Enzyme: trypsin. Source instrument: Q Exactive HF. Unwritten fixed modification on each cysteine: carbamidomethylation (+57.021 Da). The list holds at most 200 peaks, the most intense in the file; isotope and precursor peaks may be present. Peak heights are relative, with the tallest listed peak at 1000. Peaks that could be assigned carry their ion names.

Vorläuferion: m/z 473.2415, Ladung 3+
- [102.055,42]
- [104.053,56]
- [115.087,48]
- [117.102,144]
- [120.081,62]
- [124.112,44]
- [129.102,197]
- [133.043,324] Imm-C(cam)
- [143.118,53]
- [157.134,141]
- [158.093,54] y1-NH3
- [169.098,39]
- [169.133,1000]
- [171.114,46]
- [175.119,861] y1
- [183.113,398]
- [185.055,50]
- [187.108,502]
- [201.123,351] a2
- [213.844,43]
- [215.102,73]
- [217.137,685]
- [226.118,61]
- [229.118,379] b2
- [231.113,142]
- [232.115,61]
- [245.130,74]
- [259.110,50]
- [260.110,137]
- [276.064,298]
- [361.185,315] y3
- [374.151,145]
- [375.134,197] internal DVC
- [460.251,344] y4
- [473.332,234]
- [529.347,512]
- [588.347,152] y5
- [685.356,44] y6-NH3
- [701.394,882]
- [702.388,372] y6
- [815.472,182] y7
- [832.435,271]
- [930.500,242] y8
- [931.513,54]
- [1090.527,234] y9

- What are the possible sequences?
  #1 LDVCDINKVADR: 0.99

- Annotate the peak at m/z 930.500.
  m/z 930.500 represents y8, namely the last 8 residues (DINKVADR), charge 1+.